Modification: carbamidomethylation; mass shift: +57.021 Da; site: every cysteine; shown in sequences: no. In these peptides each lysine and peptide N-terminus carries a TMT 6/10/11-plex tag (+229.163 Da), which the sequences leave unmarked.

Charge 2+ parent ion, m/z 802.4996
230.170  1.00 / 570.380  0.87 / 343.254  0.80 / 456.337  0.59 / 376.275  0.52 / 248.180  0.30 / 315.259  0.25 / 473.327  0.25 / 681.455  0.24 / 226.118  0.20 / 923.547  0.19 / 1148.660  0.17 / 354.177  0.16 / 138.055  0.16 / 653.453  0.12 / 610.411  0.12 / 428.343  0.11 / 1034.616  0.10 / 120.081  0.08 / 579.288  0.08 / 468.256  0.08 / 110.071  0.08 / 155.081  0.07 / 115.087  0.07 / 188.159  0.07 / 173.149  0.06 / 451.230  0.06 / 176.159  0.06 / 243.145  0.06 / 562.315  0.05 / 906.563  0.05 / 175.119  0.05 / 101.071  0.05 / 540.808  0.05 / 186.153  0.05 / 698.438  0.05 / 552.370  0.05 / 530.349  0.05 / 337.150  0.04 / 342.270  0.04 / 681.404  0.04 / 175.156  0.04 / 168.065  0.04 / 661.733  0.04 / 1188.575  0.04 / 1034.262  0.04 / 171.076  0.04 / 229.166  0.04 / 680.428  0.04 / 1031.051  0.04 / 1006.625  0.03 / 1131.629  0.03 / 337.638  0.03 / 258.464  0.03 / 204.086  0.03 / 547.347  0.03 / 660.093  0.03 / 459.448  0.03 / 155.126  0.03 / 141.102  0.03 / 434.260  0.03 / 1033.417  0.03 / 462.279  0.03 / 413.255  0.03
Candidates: {"LLPGAPQQPPK": "confident, 99%"}
Mods: only the fixed ones
Formula: C69[13C]8H128N16[15N]2O18
Mass error: -1.0 ppm
Share of listed intensity explained: 71%
Bond coverage: 8 of 10
Protein's organism: Mus musculus
Residues the ladder does not order: P3-G4, P6-Q7
Annotation: Imm-Q = 101.071; int. PG = 155.081; int. PQ = 226.118; cleaved tag = 230.170; a(1) = 315.259; b(1) = 343.254; int. PQQ = 354.177; y(1) = 376.275; a(2) = 428.343; int. PQQP = 451.230; b(2) = 456.337; y(6)^2+ = 462.279; y(2) = 473.327; y(3)-H2O = 552.370; y(3) = 570.380; int. PGAPQQ = 579.288; b(4) = 610.411; y(4)-H2O = 680.428; y(4) = 698.438; b(7) = 906.563; y(6) = 923.547; a(8) = 1006.625; b(8) = 1034.616; y(9)-NH3 = 1131.629; y(9) = 1148.660

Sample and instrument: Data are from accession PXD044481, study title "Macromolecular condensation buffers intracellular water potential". Taxonomy: Mus musculus. Sample conditions: material: primary lung fibroblasts; tmt channels: control, hypoosmotic, hyperosmotic, low temperature, high temperature (duplicates) mixed in one run. Protease used: trypsin. The mass spectrometer used was Q Exactive, with HCD as the fragmentation method.